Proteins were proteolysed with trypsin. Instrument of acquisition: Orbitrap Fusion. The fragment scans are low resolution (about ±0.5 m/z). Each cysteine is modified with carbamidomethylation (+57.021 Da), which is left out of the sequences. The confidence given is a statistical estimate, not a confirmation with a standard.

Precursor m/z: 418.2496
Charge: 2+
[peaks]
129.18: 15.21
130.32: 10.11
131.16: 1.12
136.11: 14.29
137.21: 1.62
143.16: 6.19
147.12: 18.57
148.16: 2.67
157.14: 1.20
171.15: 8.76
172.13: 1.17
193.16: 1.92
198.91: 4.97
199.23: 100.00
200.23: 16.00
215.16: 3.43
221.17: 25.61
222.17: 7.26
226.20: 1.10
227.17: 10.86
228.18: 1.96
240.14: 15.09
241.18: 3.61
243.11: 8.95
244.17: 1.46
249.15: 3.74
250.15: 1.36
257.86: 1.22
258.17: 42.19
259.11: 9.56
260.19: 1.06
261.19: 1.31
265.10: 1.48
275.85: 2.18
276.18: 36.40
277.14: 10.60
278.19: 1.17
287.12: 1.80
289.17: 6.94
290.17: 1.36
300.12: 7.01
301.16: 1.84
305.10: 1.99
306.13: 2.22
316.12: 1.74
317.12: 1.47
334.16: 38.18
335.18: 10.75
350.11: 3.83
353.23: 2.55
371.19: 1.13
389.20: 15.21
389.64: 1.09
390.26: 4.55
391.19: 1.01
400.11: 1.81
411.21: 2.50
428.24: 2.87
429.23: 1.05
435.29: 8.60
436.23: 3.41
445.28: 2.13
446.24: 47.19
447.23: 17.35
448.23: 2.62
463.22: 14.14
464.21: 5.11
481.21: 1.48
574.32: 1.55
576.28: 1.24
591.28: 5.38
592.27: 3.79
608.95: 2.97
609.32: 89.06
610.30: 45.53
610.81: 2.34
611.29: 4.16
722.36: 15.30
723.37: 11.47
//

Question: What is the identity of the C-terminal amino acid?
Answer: The residue is lysine (K).

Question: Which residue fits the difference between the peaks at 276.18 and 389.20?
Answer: The step is 113.02; leucine or isoleucine (L/I) has residue mass 113.08 and matches it.

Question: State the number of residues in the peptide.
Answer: 7 residues.

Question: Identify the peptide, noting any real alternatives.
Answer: LIYGLEK (confidence 0.99)

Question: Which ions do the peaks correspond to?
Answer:
199.23,a2
609.32,y5
446.24,y4
610.30,y5 iso1
258.17,y2-H2O
276.18,y2
147.12,y1
722.36,y6
129.18,y1-H2O
389.20,y3
136.11,Y immonium
227.17,b2
591.28,y5-H2O
390.26,b3
428.24,y4-H2O
391.19,b3 iso1